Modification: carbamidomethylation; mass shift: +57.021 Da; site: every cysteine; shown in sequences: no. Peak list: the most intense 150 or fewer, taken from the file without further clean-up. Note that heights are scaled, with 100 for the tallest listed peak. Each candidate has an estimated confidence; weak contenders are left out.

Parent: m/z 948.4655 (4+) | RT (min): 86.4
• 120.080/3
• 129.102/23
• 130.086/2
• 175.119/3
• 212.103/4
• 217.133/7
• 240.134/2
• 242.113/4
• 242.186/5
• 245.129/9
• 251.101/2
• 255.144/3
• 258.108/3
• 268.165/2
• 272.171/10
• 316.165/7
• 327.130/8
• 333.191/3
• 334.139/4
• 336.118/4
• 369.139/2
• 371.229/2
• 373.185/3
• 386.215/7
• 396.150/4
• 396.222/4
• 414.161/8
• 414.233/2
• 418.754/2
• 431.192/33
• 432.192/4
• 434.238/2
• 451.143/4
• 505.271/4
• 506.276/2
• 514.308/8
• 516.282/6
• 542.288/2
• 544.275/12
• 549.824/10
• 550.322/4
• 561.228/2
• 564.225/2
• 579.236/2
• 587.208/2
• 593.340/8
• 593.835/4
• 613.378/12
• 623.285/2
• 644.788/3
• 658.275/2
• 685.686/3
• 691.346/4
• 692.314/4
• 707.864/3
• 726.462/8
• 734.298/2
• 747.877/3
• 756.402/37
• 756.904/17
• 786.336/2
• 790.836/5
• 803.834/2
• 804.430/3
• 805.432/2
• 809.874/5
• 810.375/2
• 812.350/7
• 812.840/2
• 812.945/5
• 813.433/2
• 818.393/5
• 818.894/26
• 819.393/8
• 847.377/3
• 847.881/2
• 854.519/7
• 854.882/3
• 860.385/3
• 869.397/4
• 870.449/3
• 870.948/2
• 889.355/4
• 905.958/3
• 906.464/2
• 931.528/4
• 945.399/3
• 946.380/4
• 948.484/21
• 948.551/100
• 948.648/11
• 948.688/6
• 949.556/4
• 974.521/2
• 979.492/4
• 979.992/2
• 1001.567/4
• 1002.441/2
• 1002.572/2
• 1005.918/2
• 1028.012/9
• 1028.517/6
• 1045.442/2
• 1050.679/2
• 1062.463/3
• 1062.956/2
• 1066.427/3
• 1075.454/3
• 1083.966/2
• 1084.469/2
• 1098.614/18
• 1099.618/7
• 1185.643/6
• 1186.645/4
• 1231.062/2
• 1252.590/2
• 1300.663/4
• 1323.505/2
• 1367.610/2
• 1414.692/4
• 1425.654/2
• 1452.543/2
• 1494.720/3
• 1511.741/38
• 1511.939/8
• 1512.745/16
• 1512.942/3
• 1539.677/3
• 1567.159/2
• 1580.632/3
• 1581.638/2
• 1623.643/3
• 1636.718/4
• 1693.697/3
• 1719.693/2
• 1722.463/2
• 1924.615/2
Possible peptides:
1) [Carbamyl]-LKEQECDVKDYGDLPFADIPNDSPFQIVKNPR - 99%
Modified residues: carbamylation on the N-terminus
Mass error: +0.5 ppm
Share of listed intensity explained: 41%
Bonds covered: 23 of 31
Species: Homo sapiens
Precursor neutral mass: 3789.833 Da
Fragment ions: {"120.08": "Imm-F", "129.10": "a1", "175.12": "y1", "255.14": "y2-NH3", "268.17": "b2-NH3", "272.17": "y2", "316.17": "PFA internal", "327.13": "PND internal", "334.14": "FAD internal", "336.12": "DYG internal", "373.19": "PFQ internal", "386.22": "y3", "396.22": "b3-H2O", "414.16": "PNDS internal", "414.23": "b3", "431.19": "PFAD internal", "432.19": "PFAD internal isotope", "434.24": "y11^3", "451.14": "DYGD internal", "514.31": "y4", "542.29": "b4", "544.28": "PFADI internal", "549.82": "y9^2", "550.32": "y9^2 isotope", "593.34": "y10^2", "613.38": "y5", "644.79": "b10^2", "685.69": "y18^3", "707.86": "y12^2", "726.46": "y6", "747.88": "y13-NH3^2", "756.40": "y13^2", "756.90": "y13^2 isotope", "803.83": "b13-NH3^2", "804.43": "y14-NH3^2", "812.35": "b13^2", "812.95": "y14^2", "854.52": "y7", "860.39": "b14-NH3^2", "869.40": "b22^3", "870.45": "y15^2", "870.95": "y15^2 isotope", "905.96": "y16^2", "906.46": "y16^2 isotope", "946.38": "b7", "979.49": "y17^2", "979.99": "y17^2 isotope", "1045.44": "b8", "1075.45": "b18-NH3^2", "1083.97": "b18^2", "1084.47": "b18^2 isotope", "1300.66": "y23-H2O^2", "1414.69": "y25-NH3^2"}

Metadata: The analysed material came from Homo sapiens. Sample details: clinical group: histologically normal; time: fetal; material: liver; extract: basic reversed-phase peptide fractionation; method: basic reversed-phase fractionation, LTQ Orbitrap Elite; fraction: 30. Proteins were cut into peptides with trypsin. Fragmentation technique: HCD.